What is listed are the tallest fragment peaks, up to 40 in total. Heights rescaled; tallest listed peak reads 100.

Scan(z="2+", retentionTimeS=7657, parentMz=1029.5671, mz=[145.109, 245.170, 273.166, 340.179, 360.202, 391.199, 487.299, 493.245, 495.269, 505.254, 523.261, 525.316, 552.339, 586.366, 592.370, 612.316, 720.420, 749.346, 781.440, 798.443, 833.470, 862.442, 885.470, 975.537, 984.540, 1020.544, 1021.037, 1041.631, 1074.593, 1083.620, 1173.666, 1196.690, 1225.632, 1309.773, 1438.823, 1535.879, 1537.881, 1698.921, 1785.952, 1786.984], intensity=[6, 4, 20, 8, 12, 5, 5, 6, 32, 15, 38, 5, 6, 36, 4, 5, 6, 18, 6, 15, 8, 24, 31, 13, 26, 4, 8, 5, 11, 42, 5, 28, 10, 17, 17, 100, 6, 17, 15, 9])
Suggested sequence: (+144.10)-QSYPELIVVSPDVGGVVR [near certain]
PTMs: an iTRAQ 4-plex tag on the N-terminus; Calculated mass: 2057.1279 Da; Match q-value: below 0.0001; Protein: Ribose-phosphate pyrophosphokinase (prs, A0A2W1K2L4); Residues: 160-177; Taxon: Acidithiobacillus ferrooxidans; Measured neutral mass: 2057.120 Da; Order not fixed by the main ion series: P11-D12, G14-R18
Assignments: 145.11 [intact tag]; 245.17 [a1+]; 273.17 [b1+]; 360.20 [b2+]; 487.30 [y5+]; 495.27 [a3+]; 505.25 [b3-H2O+]; 523.26 [b3+]; 552.34 [PELIV internal]; 586.37 [y6+]; 749.35 [b5+]; 798.44 [y8+]; 862.44 [b6+]; 885.47 [y9+]; 975.54 [b7+]; 984.54 [y10+]; 1074.59 [b8+]; 1083.62 [y11+]; 1173.67 [b9+]; 1196.69 [y12+]; 1309.77 [y13+]; 1438.82 [y14+]; 1535.88 [y15+]; 1698.92 [y16+]; 1785.95 [y17+]

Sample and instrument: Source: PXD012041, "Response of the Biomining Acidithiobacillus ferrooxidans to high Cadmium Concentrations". The sample under study is from Acidithiobacillus ferrooxidans ATCC 53993. Experimental condition: strain: ATCC 53993; material: cells; itraq mix: control (114), adapted to 100 mM CdSO4 (115), 60 min shock in 75 mM CdSO4 (116). Protein cleavage by trypsin. The instrument was TripleTOF 5600.